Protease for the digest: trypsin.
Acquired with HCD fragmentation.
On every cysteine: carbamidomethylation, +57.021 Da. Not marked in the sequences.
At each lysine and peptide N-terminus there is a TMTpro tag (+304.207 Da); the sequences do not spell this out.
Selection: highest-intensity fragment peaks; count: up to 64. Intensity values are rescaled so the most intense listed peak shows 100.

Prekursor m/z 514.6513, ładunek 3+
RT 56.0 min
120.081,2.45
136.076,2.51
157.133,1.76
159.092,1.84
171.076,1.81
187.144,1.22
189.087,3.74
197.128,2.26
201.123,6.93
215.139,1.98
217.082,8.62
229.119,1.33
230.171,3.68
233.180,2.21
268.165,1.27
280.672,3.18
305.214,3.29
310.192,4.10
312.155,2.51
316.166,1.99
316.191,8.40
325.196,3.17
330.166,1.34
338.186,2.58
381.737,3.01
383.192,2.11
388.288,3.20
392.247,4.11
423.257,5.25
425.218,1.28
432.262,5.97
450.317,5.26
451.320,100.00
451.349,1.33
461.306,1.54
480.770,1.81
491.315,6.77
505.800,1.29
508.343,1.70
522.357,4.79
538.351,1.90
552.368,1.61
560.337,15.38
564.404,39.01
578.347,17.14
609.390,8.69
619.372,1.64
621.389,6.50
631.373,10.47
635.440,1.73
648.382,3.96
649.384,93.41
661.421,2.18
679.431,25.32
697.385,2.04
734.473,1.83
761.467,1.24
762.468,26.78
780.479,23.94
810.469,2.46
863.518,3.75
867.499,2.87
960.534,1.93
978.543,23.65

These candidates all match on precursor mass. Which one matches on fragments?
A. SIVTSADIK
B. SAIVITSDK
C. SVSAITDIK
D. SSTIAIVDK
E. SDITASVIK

Answer: C
How many b and y ions does each candidate match? 6 for A, 3 for B, 11 for C, 2 for D and 4 for E.

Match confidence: 0.99
Fragment annotation:
int(IT-CO) 187.144
int(TD-CO) 189.087
int(IT-H2O) 197.128
int(DI-CO) 201.123
int(IT) 215.139
int(TD) 217.082
int(DI) 229.119
whole tag 305.214
int(ITD-H2O) 312.155
int(ITD) 330.166
y(4)-H2O 2+ 381.737
b(1) 392.247
y(1) 451.320
b(2) 491.315
b(3)-H2O 560.337
y(2) 564.404
b(3) 578.347
a(4) 621.389
b(4)-H2O 631.373
b(4) 649.384
y(3)-H2O 661.421
y(3) 679.431
a(5) 734.473
b(5) 762.468
y(4) 780.479
b(6) 863.518
b(7)-H2O 960.534
b(7) 978.543